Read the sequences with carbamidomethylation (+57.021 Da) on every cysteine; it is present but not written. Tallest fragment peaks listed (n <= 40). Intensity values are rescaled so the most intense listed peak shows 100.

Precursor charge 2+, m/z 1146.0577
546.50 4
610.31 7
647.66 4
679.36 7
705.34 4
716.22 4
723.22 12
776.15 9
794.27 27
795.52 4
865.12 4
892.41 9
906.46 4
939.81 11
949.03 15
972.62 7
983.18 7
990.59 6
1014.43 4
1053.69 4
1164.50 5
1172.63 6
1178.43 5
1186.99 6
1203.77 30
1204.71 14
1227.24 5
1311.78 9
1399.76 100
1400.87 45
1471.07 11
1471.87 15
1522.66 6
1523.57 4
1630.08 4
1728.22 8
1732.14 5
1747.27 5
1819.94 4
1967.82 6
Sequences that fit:
1. DLS(+79.97)PAGSLAPVSPLM(+15.99)AAATAAAGR (moderate)
2. DLSPAGS(+79.97)LAPVSPLM(+15.99)AAATAAAGR (very weak)
Same sequence; the site is what is uncertain.
Annotated peaks under the best match:
y15: 1399.76
y15 13C: 1400.87
y13: 1203.77
b9-H3PO4: 794.27
y13 13C: 1204.71
b8-H3PO4: 723.22
y16: 1471.07
y21-H2O++: 939.81
b9: 892.41
y19: 1728.22
y22-H3PO4++: 983.18
b10-NH3: 972.62
b7-H3PO4: 610.31
b11-H3PO4: 990.59
y6: 546.50
b20-H3PO4: 1819.94
y10: 906.46

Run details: The sample: organism: Chlamydomonas reinhardtii; material: cells; medium: photoautotrophic, nitrogen-deficient, air with 5% CO2. The proteins underwent trypsin digestion. Instrument used: LTQ Orbitrap. Fragment m/z values are accurate only to about 0.5.